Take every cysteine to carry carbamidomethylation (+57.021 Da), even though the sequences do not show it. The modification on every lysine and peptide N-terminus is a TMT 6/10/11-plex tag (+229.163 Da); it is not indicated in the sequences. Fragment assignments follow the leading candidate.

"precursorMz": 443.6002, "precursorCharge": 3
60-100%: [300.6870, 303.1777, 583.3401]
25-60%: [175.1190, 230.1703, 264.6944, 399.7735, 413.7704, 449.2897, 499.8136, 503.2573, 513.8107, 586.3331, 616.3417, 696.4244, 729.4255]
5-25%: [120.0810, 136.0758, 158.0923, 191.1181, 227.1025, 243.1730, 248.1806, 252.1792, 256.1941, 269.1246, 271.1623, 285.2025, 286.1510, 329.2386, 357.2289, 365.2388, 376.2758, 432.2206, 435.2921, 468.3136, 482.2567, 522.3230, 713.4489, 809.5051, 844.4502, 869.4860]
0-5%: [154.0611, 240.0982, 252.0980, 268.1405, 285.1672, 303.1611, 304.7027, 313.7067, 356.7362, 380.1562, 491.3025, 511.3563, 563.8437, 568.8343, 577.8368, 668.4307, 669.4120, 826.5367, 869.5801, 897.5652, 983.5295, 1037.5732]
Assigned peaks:
- 158.0923: y1-NH3
- 175.1190: y1
- 230.1703: intact tag
- 243.1730: b2²⁺
- 285.1672: y2-H2O
- 286.1510: y2-NH3
- 300.6870: b3²⁺
- 303.1777: y2
- 329.2386: b1
- 357.2289: b4²⁺
- 413.7704: b5²⁺
- 432.2206: y3
- 449.2897: b6²⁺
- 468.3136: b2-NH3
- 503.2573: y4
- 513.8107: b7²⁺
- 568.8343: b8-H2O²⁺
- 577.8368: b8²⁺
- 583.3401: b3-NH3
- 616.3417: y5
- 696.4244: b4-NH3
- 713.4489: b4
- 729.4255: y6
- 809.5051: b5-NH3
- 826.5367: b5
- 844.4502: y7
- 869.5801: a6
- 897.5652: b6
- 983.5295: y8-NH3
Proposed sequence: VRDLLAEQR (0.99)
Modifications: only the fixed ones; Formula: C54[13C]4H102N17[15N]O17; Monoisotopic mass: 1327.7775 Da; Precursor mass error: +1.0 ppm; Explained intensity: 68%; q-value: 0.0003; Measured neutral mass: 1327.779 Da

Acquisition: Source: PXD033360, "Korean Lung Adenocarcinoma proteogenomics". Biological source: Homo sapiens. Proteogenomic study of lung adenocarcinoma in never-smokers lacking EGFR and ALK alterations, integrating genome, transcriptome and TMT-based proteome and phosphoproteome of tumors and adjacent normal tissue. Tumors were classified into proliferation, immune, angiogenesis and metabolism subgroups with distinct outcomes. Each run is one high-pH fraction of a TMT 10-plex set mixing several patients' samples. Proteins were cut into peptides with trypsin. Peptides were fragmented with HCD and the spectra were recorded on Q Exactive.